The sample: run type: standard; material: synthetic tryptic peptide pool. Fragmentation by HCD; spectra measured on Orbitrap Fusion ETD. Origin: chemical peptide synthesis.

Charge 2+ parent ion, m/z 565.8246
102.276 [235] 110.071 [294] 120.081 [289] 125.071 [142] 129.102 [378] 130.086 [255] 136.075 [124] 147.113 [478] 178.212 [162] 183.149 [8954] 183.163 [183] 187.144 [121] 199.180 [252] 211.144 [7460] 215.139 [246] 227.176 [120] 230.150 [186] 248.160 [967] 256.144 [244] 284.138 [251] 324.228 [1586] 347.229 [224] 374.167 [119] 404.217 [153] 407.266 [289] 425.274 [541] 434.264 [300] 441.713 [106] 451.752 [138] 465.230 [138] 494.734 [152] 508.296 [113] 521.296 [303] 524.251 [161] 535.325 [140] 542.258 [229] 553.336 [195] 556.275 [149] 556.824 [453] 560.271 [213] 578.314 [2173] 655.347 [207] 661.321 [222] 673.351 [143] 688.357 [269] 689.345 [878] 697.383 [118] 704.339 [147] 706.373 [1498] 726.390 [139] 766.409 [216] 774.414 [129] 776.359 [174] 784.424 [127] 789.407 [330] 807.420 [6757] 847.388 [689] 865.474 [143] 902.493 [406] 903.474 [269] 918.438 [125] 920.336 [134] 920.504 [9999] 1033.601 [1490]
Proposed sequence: PIITQGSSVTK (confidence 0.99)
Modified residues: none
Molecular formula: C49H87N13O17
Calculated mass: 1129.6343 Da
Mass error: +0.3 ppm
Intensity explained: 88%
Specificity: one end was not made by the enzyme
Identified fragments:
- y1-H2O, 129.102
- y1-NH3, 130.086
- y1, 147.113
- a2, 183.149
- int IT-CO, 187.144
- int II-CO, 199.180
- b2, 211.144
- int IT, 215.139
- int II, 227.176
- y2-H2O, 230.150
- y2, 248.160
- b3, 324.228
- y3, 347.229
- int TQGS, 374.167
- y8++, 404.217
- b4-H2O, 407.266
- b4, 425.274
- y4, 434.264
- y9-H2O++, 451.752
- y10-H2O++, 508.296
- y5, 521.296
- b5-H2O, 535.325
- b5, 553.336
- parent-H2O++, 556.824
- y6, 578.314
- y7-H2O, 688.357
- y7-NH3, 689.345
- b7, 697.383
- y7, 706.373
- b8-H2O, 766.409
- b8, 784.424
- y8-H2O, 789.407
- y8, 807.420
- b9-H2O, 865.474
- y9-H2O, 902.493
- y9-NH3, 903.474
- y9, 920.504